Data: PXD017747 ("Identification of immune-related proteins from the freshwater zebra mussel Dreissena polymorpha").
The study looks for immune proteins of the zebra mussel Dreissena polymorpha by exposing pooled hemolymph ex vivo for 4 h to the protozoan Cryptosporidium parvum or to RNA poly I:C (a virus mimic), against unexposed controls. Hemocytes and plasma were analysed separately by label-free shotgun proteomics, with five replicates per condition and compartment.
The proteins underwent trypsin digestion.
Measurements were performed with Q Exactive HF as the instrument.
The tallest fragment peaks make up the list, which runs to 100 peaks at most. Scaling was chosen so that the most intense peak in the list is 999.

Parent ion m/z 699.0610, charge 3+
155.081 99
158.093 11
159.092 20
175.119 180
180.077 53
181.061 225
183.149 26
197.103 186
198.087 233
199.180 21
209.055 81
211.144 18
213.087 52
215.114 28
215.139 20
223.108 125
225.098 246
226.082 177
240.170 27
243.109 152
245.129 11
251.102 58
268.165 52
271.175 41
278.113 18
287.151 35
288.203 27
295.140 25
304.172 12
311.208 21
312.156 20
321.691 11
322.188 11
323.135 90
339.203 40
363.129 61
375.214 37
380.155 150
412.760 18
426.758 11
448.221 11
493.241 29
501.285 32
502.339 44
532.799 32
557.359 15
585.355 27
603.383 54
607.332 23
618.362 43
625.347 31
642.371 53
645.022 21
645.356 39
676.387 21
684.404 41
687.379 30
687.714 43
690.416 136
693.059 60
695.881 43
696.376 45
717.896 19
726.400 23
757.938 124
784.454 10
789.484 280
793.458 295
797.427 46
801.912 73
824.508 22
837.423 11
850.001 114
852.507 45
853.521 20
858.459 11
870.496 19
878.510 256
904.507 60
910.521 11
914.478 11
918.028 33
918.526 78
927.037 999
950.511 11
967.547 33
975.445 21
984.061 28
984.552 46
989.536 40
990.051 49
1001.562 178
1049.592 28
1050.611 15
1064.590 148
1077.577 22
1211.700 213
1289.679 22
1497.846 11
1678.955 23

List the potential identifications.
  QNPGLAFRPLPDVSTTLIR, probability 99%

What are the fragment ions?
mz,ion
155.081,internal PG
158.093,y1-NH3
175.119,y1
183.149,internal PL-CO
211.144,internal PL
213.087,internal PD
215.114,a2
215.139,internal TL
225.098,b2-H2O
226.082,b2-NH3
243.109,b2
268.165,internal PGL
271.175,y2-NH3
288.203,y2
312.156,internal PDV
323.135,b3-NH3
339.203,internal PGLA
375.214,internal AFR
380.155,b4-NH3
493.241,b5-NH3
501.285,y9 2+
502.339,y4
603.383,y5
618.362,y17 3+
642.371,internal PGLAFR
684.404,y12 2+
690.416,y6
693.059,parent-H2O 3+
757.938,y13 2+
784.454,y14-H2O 2+
789.484,y7
793.458,y14 2+
797.427,b15 2+
850.001,y15 2+
878.510,y16 2+
904.507,y8
918.028,y17-H2O 2+
918.526,y17-NH3 2+
927.037,y17 2+
984.061,y18 2+
1001.562,y9
1077.577,b10-NH3
1211.700,y11
1497.846,y13-NH3